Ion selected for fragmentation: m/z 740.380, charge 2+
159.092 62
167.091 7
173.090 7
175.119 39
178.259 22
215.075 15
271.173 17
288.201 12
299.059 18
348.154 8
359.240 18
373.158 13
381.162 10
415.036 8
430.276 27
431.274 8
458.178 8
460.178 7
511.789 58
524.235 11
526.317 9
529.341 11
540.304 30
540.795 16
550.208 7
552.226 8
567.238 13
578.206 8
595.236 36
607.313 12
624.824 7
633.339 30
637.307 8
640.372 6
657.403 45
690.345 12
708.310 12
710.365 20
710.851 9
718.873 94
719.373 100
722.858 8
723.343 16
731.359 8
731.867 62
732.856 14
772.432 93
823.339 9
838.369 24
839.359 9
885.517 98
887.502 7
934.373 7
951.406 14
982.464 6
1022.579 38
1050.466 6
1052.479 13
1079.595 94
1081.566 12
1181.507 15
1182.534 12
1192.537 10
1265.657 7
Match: (+43.01)-GNWGHLDQVAALR (very likely)
Mods: carbamylation on the N-terminus
Calculated monoisotopic mass: 1478.7379 Da
Bond coverage: 11 of 12
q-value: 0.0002
Protein match: Carboxylesterase 1D (Ces1d, Q8VCT4)
Position in protein: 187-199
Order not shown by the fragments: G1-N2
Labelled peaks:
159.092 62 immonium W
167.091 7 none
173.090 7 none
175.119 39 y1
178.259 22 none
215.075 15 b2
271.173 17 y2-17
288.201 12 y2
299.059 18 none
348.154 8 none
359.240 18 y3
373.158 13 a3
381.162 10 none
415.036 8 none
430.276 27 y4
431.274 8 none
458.178 8 b4
460.178 7 none
511.789 58 y9^2
524.235 11 none
526.317 9 none
529.341 11 y5
540.304 30 y10^2
540.795 16 none
550.208 7 none
552.226 8 none
567.238 13 a5
578.206 8 b5-17
595.236 36 b5
607.313 12 none
624.824 7 y11-17^2
633.339 30 y11^2
637.307 8 none
640.372 6 y6-17
657.403 45 y6
690.345 12 none
708.310 12 b6
710.365 20 none
710.851 9 none
718.873 94 none
719.373 100 none
722.858 8 none
723.343 16 none
731.359 8 p-18^2
731.867 62 p-17^2
732.856 14 none
772.432 93 y7
823.339 9 b7
838.369 24 none
839.359 9 none
885.517 98 y8
887.502 7 none
934.373 7 b8-17
951.406 14 b8
982.464 6 none
1022.579 38 y9
1050.466 6 b9
1052.479 13 none
1079.595 94 y10
1081.566 12 none
1181.507 15 none
1182.534 12 none
1192.537 10 b11
1265.657 7 y11

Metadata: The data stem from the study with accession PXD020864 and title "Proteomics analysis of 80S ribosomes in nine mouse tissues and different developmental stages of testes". Species of origin: Mus musculus. Experimental condition: material: liver; time: adult; extract: 80S ribosome (monosome) proteins. The proteins had been digested by trypsin. Fragmentation by HCD; spectra measured on Orbitrap Fusion Lumos.